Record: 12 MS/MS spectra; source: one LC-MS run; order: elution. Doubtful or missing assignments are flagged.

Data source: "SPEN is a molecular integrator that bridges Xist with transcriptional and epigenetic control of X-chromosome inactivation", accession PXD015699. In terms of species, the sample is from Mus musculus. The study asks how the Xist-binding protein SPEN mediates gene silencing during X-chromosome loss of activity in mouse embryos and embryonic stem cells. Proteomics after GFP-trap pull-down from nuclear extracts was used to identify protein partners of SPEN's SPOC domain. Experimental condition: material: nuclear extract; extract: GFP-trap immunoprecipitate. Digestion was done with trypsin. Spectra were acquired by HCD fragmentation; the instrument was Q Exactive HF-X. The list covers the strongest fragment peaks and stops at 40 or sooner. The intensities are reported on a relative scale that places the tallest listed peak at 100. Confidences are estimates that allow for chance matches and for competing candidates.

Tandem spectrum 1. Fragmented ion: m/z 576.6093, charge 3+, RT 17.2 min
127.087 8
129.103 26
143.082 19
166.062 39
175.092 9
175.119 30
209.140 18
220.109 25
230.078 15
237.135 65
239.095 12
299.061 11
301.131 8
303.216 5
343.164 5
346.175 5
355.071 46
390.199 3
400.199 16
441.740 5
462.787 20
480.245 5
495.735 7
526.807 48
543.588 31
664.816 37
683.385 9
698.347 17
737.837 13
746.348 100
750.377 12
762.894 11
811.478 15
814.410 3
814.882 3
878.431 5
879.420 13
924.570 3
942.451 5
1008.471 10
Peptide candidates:
* VHYMTHGANNNSARR (0.90)
PTMs: none; Protein match: Sal-like protein 4 (Sall4, Q8BX22); Position in protein: 925-939
Explained peaks:
175.119,y1
209.140,a2
237.135,b2
400.199,b3
480.245,y9++
543.588,y14+++
664.816,y12++
737.837,y13-NH3++
746.348,y13++
814.882,y14++
942.451,y9-NH3

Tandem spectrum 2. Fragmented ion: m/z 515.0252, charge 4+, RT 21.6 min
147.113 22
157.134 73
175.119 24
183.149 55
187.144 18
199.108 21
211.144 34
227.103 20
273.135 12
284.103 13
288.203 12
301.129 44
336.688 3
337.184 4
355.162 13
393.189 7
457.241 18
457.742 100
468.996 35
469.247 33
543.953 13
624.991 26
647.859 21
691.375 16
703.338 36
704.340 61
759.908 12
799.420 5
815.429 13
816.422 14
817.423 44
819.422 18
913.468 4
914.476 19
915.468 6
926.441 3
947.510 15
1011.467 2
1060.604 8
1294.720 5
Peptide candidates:
* AIPEQHSPHLKEQHHIR (0.99)
PTMs: none; Protein match: Nuclear receptor corepressor 2 (Ncor2, Q9WU42); Position in protein: 1303-1319
Explained peaks:
157.134,a2
175.119,y1
288.203,y2
337.184,y5-NH3++
355.162,internal PEQ
468.996,y15++++
469.247,y15++++ isotope
624.991,y15+++
647.859,y10++
691.375,y11++
759.908,y12++
815.429,y13-NH3++
819.422,y6
947.510,y7
1060.604,y8
1294.720,y10

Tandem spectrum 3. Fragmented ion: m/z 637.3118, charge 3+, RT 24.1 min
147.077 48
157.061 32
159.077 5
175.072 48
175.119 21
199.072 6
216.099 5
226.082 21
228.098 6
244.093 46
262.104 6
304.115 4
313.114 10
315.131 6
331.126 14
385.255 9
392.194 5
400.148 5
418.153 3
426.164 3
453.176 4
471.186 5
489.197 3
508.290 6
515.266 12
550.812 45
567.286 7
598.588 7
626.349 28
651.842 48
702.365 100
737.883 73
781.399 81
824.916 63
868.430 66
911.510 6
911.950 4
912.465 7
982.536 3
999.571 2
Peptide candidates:
* SSSSSATSDTAASTQRPLR (0.99)
PTMs: none; Protein match: RNA-binding protein 15 (Rbm15, Q0VBL3); Position in protein: 872-890
Explained peaks:
147.077,a2
157.061,b2-H2O
159.077,internal SA
175.072,b2
175.119,y1
244.093,b3-H2O
262.104,b3
304.115,internal TSD
331.126,b4-H2O
385.255,y3
418.153,b5-H2O
489.197,b6-H2O
550.812,y10++
651.842,y12++
702.365,y13++
737.883,y14++
781.399,y15++
824.916,y16++
868.430,y17++
911.510,y8-NH3
911.950,y18++
982.536,y9-NH3
999.571,y9

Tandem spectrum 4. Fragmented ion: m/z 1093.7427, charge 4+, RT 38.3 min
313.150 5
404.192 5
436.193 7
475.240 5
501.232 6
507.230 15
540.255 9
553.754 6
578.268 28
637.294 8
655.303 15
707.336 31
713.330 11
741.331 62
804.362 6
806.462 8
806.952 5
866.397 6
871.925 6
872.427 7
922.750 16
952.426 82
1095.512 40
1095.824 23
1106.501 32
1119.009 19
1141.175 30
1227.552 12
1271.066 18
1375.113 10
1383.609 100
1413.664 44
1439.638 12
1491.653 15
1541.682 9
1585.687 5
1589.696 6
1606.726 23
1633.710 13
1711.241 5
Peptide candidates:
* SNPHAAYPNPGPSTSQPQSSMGYSATSQQPPQYSHQTHRY (0.90)
PTMs: none; Protein match: Cyclin-dependent kinase 8 (Cdk8, Q8R3L8); Position in protein: 425-464
Explained peaks:
313.150,internal SQP
436.193,b4
475.240,y3
501.232,internal PSTSQ
507.230,b5
540.255,internal PHAAY
553.754,b11++
578.268,b6
707.336,y11++
741.331,b7
922.750,y24+++
952.426,b9
1106.501,b11
1227.552,y21++
1271.066,y22++
1375.113,y24-NH3++
1383.609,y24++
1413.664,y11
1541.682,y27++
1589.696,b16-NH3
1606.726,b16

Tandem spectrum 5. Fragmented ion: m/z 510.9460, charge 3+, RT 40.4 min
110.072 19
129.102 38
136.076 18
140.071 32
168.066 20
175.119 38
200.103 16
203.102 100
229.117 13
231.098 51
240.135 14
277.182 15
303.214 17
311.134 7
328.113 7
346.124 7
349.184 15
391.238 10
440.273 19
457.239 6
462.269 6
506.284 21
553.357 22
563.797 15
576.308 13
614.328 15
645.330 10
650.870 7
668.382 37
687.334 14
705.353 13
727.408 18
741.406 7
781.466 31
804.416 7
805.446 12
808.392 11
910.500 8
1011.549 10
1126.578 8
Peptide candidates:
* TENRLIVENLSSR (0.99)
PTMs: none; Protein match: Serine/arginine-rich splicing factor 5 (Srsf5, O35326); Position in protein: 106-118
Explained peaks:
175.119,y1
203.102,a2
229.117,internal VE
231.098,b2
328.113,b3-NH3
349.184,y3
462.269,y4
576.308,y5
614.328,b5
650.870,y11++
687.334,y6-H2O
705.353,y6
727.408,b6
804.416,y7
Likely co-fragmented peptide: TEAQKELLDTELDLHKR (4+), giving y2 303.214, y3 440.273, y4 553.357, y5 668.382, y6 781.466, y9 1126.578

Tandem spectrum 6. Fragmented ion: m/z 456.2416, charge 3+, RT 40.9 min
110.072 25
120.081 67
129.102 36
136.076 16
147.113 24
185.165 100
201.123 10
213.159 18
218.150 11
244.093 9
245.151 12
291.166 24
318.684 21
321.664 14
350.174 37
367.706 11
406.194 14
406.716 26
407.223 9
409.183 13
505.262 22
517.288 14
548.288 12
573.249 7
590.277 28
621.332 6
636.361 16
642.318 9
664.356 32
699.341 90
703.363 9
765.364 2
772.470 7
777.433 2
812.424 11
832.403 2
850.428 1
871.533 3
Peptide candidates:
* GGRVFFINEEAK (0.90)
PTMs: none; Protein match: Pleckstrin homology domain containing, family A member 5 (Plekha5, E9Q6H8); Position in protein: 24-35
Explained peaks:
120.081,immonium F
129.102,y1-H2O
147.113,y1
201.123,y2-NH3
218.150,y2
517.288,b5
573.249,y5-NH3
590.277,y5
636.361,a6
664.356,b6
703.363,y6
777.433,b7
850.428,y7

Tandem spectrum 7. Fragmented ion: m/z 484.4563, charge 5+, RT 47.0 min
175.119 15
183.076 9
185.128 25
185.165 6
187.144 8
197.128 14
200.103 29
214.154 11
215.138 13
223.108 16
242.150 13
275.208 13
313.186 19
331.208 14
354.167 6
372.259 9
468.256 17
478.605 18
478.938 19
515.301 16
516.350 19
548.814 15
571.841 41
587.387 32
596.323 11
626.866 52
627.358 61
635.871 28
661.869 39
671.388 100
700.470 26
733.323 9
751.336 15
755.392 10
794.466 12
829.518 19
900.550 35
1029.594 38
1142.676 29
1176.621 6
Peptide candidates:
* SYRDQTIVDPFSSKHNVIVGR (0.90)
PTMs: none; Protein match: Structural maintenance of chromosomes protein 3 (Smc3, Q9CW03); Position in protein: 13-33
Explained peaks:
175.119,y1
223.108,a2
331.208,y3
548.814,y10++
661.869,y12-H2O++
733.323,b6-H2O
751.336,b6
794.466,y7

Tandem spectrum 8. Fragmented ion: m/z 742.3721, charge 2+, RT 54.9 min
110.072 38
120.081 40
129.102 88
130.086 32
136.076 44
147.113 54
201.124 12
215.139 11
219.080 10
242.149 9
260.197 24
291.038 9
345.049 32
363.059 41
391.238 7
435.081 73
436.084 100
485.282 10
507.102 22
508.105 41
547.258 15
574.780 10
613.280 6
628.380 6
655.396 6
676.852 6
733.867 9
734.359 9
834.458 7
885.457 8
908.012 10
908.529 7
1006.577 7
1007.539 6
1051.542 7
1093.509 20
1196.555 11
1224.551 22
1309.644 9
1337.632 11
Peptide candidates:
* MSLNERFTNMLK (0.90)
PTMs: none; Protein match: Chromatin target of PRMT1 protein (Chtop, Q9CY57); Position in protein: 17-28
Explained peaks:
120.081,immonium F
129.102,y1-H2O
130.086,y1-NH3
147.113,y1
219.080,b2
260.197,y2
391.238,y3
547.258,b9++
676.852,y11++
733.867,p-NH3++
1093.509,b9
1196.555,a10
1224.551,b10
1309.644,a11
1337.632,b11

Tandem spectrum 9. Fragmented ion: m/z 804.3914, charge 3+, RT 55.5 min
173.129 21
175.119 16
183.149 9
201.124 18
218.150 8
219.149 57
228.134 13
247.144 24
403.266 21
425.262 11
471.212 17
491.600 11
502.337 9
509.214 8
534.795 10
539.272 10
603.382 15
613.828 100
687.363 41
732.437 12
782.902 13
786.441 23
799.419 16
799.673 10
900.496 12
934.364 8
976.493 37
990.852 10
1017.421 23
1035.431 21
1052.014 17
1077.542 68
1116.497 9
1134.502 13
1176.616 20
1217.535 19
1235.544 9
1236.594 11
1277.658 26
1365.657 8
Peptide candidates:
* WFHFNDSTVTVTDEETVGKAK (0.99)
PTMs: none; Protein match: Ubiquitin carboxyl-terminal hydrolase 3 (Usp3, Q91W36); Position in protein: 482-502
Explained peaks:
201.124,y2-NH3
218.150,y2
403.266,y4
471.212,b3
502.337,y5
509.214,b8-H2O++
539.272,y10++
603.382,y6
782.902,y15++
976.493,y9
1017.421,b8-H2O
1035.431,b8
1077.542,y10
1116.497,b9-H2O
1134.502,b9
1176.616,y11
1217.535,b10-H2O
1235.544,b10
1277.658,y12

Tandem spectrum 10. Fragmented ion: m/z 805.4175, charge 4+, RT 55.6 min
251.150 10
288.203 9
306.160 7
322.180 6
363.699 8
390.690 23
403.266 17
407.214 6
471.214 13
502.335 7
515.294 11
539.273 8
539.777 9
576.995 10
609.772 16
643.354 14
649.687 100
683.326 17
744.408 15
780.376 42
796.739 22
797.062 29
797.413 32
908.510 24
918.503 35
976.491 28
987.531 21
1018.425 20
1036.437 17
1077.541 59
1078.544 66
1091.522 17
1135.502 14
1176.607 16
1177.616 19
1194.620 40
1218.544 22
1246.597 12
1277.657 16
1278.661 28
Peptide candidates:
* RASSLQTSPGSSSHLSPRPPLGSSLSPWWR (0.60)
Explained peaks:
322.180,b6++
363.699,b7-H2O++
407.214,b8-H2O++
515.294,b5
643.354,b6
683.326,b14-H2O++
744.408,b7
796.739,y22+++
918.503,y16++
1194.620,y22++
1246.597,b13
Likely co-fragmented peptide: WFHFNDSTVTVTDEETVGKAK (3+), giving y4 403.266, b3 471.214, y5 502.335, y9 976.491, y10 1077.541, y11 1176.607, y12 1277.657

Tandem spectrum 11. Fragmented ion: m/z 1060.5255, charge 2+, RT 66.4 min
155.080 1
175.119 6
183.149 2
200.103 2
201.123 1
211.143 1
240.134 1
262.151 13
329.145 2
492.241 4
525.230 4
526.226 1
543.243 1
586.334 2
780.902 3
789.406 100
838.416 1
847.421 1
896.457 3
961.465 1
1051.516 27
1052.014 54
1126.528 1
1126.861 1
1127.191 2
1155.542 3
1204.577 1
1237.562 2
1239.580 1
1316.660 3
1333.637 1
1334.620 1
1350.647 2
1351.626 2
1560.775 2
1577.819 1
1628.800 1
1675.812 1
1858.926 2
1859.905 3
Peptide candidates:
* QAEVDPILWYRQETESR (0.90)
PTMs: none
Explained peaks:
175.119,y1
183.149,internal PI-CO
200.103,b2
211.143,internal PI
262.151,y2
329.145,b3
492.241,y4
525.230,b5-H2O
543.243,b5
780.902,y12-NH3++
789.406,y12++
838.416,y13-NH3++
896.457,y14++
1051.516,p-H2O++
1052.014,p-NH3++
1237.562,y9-NH3
1350.647,y10-NH3
1560.775,y12-NH3
1577.819,y12
1628.800,b13
1675.812,y13-NH3

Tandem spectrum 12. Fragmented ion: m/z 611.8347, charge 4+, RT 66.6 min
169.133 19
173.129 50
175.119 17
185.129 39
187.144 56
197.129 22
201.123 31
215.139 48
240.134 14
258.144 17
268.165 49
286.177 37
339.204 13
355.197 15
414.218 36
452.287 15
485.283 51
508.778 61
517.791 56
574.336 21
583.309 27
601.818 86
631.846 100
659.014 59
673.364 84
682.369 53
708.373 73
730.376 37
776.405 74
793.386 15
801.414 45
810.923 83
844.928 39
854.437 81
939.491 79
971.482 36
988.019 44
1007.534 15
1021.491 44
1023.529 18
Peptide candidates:
* ALTLAPGLSPARPLFGSDFEKEK (0.90)
PTMs: none; Protein match: Interferon regulatory factor 2-binding protein 1 (Irf2bp1, Q8R3Y8); Position in protein: 178-200
Explained peaks:
185.129,b2
258.144,y2-H2O
268.165,b3-H2O
286.177,b3
339.204,internal LAPG
355.197,internal PGLS
452.287,b5-H2O
659.014,y18+++
810.923,y14++
854.437,y15++
939.491,y17++
988.019,y18++
1023.529,y19++